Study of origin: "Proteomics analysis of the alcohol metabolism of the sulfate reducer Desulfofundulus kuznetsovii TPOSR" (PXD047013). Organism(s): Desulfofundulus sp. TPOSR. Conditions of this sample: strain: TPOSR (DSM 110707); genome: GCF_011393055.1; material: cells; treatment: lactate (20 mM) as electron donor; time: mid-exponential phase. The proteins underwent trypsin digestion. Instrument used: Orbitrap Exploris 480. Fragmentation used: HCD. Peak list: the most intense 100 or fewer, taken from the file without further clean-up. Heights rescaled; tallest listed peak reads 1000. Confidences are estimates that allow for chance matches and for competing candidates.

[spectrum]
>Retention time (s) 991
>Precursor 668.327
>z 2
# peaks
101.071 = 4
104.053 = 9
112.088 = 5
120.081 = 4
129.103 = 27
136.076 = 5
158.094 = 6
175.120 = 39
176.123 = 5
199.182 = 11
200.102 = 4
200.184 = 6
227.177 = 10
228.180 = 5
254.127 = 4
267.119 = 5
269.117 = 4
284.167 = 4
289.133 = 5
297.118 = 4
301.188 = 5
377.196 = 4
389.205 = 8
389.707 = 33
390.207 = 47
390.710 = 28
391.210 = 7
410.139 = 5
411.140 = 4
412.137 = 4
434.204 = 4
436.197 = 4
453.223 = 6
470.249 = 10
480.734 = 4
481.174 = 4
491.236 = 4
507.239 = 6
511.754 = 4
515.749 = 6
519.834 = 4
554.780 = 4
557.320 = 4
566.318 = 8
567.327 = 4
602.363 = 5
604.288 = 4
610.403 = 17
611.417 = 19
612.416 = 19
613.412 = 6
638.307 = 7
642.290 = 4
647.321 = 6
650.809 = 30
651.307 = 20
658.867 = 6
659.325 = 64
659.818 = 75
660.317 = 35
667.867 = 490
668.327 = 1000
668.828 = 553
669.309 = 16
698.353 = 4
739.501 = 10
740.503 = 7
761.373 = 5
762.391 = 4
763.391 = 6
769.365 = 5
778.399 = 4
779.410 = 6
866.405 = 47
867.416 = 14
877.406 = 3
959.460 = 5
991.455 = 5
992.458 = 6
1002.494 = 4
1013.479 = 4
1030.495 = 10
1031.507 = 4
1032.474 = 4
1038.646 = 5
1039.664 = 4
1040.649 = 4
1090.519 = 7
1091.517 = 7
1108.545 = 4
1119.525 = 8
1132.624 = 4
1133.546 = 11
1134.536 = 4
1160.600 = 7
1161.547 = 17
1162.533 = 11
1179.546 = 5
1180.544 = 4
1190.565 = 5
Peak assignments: 101.071 -> a1, 104.053 -> imm M, 112.088 -> imm R-NH3, 120.081 -> imm F, 158.094 -> y1-NH3, 175.120 -> y1, 176.123 -> y1 isotope, 200.102 -> b2, 289.133 -> y2-NH3, 297.118 -> b3-NH3, 377.196 -> y3, 453.223 -> b4-NH3, 470.249 -> b4, 491.236 -> y4, 507.239 -> b9-NH3++, 511.754 -> y8++, 515.749 -> b9++, 604.288 -> y10++, 638.307 -> y5, 659.325 -> precursor-H2O++, 659.818 -> precursor-NH3++, 660.317 -> precursor-NH3++ isotope, 668.327 -> precursor++, 668.828 -> precursor++ isotope, 698.353 -> b6, 769.365 -> y6, 866.405 -> y7, 867.416 -> y7 isotope, 959.460 -> b8, 1002.494 -> a9, 1013.479 -> b9-NH3, 1030.495 -> b9, 1031.507 -> b9 isotope, 1119.525 -> y9-NH3, 1133.546 -> a10, 1161.547 -> b10, 1190.565 -> y10-NH3
Top candidate: QANRPMFNAMR
Confidence: 0.99
Close rivals: none found
PTMs: none; Chemical formula: C55H90N20O15S2; Explained intensity: 66%; Bonds covered: 10 of 10; Precursor neutral mass: 1334.639 Da; Order not fixed by the main ion series: none